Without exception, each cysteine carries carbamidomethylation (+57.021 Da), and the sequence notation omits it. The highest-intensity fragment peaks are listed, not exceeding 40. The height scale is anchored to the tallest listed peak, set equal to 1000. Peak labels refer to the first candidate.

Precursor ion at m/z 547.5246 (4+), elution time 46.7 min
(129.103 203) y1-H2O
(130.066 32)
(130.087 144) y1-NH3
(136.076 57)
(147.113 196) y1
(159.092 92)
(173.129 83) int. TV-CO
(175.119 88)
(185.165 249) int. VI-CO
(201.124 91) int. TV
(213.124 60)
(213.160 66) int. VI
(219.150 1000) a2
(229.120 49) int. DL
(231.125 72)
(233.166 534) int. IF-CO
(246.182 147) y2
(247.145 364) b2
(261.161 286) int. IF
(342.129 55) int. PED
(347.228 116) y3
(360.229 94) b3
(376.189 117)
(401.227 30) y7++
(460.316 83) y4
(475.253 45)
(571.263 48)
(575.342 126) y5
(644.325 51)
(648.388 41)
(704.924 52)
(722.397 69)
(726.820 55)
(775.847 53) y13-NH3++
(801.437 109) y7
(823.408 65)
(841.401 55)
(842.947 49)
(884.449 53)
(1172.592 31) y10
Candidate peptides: {"FVIFLDVKHFSPEDLTVK plus an iron(III) ion in place of three protons (+52.911 Da), site not determined": "very likely, 90%"}
Protein match: Alpha-crystallin A chain (CRYAA, P02489)
Residues: 71-88
Neutral mass: 2186.069 Da

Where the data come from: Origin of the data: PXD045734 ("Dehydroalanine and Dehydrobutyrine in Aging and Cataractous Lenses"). The specimen is from Homo sapiens. Cleaved with trypsin. Fragment spectra were generated by HCD and measured on Q Exactive.